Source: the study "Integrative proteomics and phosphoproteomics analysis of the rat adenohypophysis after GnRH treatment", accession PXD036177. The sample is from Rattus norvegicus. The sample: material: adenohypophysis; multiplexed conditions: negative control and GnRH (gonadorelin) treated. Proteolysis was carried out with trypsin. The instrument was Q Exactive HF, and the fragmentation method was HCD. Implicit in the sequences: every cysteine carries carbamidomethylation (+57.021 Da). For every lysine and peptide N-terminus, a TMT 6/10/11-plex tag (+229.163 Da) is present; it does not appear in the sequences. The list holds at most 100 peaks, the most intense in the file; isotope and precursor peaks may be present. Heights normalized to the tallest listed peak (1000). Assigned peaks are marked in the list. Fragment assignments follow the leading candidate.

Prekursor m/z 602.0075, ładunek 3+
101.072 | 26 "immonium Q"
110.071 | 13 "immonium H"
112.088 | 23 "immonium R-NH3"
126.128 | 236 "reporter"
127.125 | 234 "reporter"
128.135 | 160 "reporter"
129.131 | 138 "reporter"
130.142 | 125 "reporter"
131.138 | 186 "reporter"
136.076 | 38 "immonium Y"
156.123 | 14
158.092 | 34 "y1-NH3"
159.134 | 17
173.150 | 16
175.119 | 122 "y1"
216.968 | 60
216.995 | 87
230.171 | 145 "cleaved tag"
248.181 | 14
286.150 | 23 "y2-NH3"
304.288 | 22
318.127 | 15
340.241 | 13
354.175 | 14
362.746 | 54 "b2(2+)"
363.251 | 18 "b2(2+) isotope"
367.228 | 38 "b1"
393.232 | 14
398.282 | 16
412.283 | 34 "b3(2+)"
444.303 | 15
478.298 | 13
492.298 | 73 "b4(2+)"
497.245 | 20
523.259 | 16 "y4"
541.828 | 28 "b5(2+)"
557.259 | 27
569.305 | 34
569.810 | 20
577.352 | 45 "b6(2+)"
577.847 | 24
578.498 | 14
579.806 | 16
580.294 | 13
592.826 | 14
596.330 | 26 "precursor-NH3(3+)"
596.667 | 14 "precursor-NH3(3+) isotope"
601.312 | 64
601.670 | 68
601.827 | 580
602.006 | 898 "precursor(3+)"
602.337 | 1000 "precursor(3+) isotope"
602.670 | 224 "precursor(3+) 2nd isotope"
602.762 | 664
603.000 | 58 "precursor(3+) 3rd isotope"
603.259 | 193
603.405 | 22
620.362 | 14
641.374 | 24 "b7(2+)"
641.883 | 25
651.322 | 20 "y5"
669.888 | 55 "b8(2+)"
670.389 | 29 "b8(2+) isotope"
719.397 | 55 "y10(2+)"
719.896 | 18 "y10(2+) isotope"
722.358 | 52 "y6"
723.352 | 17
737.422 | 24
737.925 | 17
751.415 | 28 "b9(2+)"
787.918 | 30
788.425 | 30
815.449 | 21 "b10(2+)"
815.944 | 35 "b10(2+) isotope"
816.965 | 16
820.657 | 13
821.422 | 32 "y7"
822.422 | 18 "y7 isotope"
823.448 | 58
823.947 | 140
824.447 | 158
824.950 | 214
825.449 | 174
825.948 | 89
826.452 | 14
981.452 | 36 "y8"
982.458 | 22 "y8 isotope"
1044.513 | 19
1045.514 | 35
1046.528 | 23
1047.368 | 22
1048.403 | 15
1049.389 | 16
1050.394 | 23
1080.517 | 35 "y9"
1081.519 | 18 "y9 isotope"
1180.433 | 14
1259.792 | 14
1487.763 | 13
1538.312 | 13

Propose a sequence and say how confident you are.
#1 HKVCVAQGYQR, 99%

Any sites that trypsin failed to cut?
1, located after K2.

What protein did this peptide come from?
SPARC/osteonectin, cwcv and kazal like domains proteoglycan 2 (Spock2, A0ABK0M3A9), residues 98 to 108.

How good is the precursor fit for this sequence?
The calculated m/z equals 602.0066; accordingly, the error equals +1.5 ppm.

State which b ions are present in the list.
b1, b2, b3, b4, b5, b6, b7, b8, b9 and b10.